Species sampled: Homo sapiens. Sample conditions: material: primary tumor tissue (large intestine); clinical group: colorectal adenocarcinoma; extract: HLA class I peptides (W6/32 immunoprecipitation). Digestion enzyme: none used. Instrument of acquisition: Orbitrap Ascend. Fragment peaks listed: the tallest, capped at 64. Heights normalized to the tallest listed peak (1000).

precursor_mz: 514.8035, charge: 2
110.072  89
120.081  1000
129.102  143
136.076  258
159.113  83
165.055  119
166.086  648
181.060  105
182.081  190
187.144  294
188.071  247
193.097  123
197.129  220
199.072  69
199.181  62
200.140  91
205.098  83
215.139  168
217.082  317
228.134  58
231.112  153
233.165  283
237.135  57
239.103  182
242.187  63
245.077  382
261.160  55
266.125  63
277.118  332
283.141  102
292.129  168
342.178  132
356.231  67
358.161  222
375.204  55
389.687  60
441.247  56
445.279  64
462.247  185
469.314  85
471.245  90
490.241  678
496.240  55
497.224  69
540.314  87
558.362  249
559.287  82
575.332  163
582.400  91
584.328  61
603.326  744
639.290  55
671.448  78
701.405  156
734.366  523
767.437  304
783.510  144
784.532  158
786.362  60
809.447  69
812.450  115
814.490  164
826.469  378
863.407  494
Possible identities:
1. DELLLKNIA 99%
PTMs: none
Theoretical neutral mass: 1027.5914 Da
Explained intensity: 17%
Cleavages seen: 5 of 8
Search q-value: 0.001
Organism: Homo sapiens
Observed mass: 1027.592 Da
Residues whose order the peaks leave open: D1-E2, K6-N7, I8-A9
Peaks accounted for:
  217.08 a2
  245.08 b2
  358.16 b3
  445.28 y4
  471.25 b4
  558.36 y5
  584.33 b5
  671.45 y6
  784.53 y7
  809.45 b7-NH3
  826.47 b7